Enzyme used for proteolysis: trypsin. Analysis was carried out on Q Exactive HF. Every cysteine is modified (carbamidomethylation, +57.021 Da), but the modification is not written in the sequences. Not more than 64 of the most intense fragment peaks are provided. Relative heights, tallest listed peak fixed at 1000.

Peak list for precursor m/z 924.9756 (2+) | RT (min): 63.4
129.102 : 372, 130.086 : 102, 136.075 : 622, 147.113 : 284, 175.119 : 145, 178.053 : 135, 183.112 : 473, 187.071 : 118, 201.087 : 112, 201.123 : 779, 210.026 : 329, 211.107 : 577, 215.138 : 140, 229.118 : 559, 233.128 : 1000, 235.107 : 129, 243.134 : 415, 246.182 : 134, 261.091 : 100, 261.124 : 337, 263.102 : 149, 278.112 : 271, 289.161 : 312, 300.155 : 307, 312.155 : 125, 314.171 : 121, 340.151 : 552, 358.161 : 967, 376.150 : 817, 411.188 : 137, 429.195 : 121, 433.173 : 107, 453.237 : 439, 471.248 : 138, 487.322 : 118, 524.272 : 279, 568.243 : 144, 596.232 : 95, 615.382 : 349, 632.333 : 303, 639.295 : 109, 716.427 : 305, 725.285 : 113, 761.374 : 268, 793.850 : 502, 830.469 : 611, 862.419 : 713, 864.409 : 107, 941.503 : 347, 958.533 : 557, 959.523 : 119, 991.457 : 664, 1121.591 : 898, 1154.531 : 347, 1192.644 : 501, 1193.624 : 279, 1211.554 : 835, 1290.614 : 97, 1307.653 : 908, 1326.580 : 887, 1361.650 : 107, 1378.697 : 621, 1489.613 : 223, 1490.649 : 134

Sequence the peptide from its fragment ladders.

Precursor m/z 924.9756 at 2+ works out to 1847.937 Da neutral mass.

y series, C-terminal residue first, counted from water plus a proton (19.018):
y1 147.113: +128.095 = K
y2 246.182: +99.069 = V
y4 487.322: +241.140 = maybe L/I + Q; order not shown
y(n) 615.382: +128.060 = maybe Q, or A + G; order not shown
y(n) 716.427: +101.045 = T
y(n) 830.469: +114.042 = N
y(n) 958.533: +128.064 = Q
y(n) 1121.591: +163.058 = Y
y(n) 1192.644: +71.053 = A
y(n) 1307.653: +115.009 = D
y(n) 1378.697: +71.044 = A
The gap from the last y ion to the whole peptide (MH+) is 470.25, which corresponds to an open gap

b series, N-terminal end first, starting from the mass of a proton (1.007):
b2 229.118: +228.111 = maybe D + L/I, or E + V, or M + P; order not shown
b3 358.161: +129.043 = E
b4 471.248: +113.087 = L/I

Partial sequence: [gap 228.111]ELADAYQNT[gap 128.060][gap 241.140]VK. I and L are not distinguished.

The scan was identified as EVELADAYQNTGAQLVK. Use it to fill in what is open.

228.111 Da is EV, whose residues add up to 228.111.
128.060 Da is GA, whose residues add up to 128.059.
241.140 Da is QL, whose residues add up to 241.143.
Total: 1847.927 Da calculated, 1847.937 Da from the precursor.

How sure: secure, 99%
Peak annotations: y1-H2O 129.10; y1-NH3 130.09; immonium Y 136.08; y1 147.11; internal-AD 187.07; a2 201.12; b2-H2O 211.11; internal-EL-CO 215.14; b2 229.12; internal-AY 235.11; internal-EL 243.13; y2 246.18; internal-LAD 300.16; internal-ELA 314.17; b3-H2O 340.15; b3 358.16; internal-ELAD 429.20; b4-H2O 453.24; b4 471.25; y4 487.32; b5-H2O 524.27; y6 615.38; b6-H2O 639.30; y7 716.43; y8 830.47; y9-NH3 941.50; y9 958.53; y10 1121.59; y11 1192.64; y12-NH3 1290.61; y12 1307.65; y13-NH3 1361.65; y13 1378.70; b14 1490.65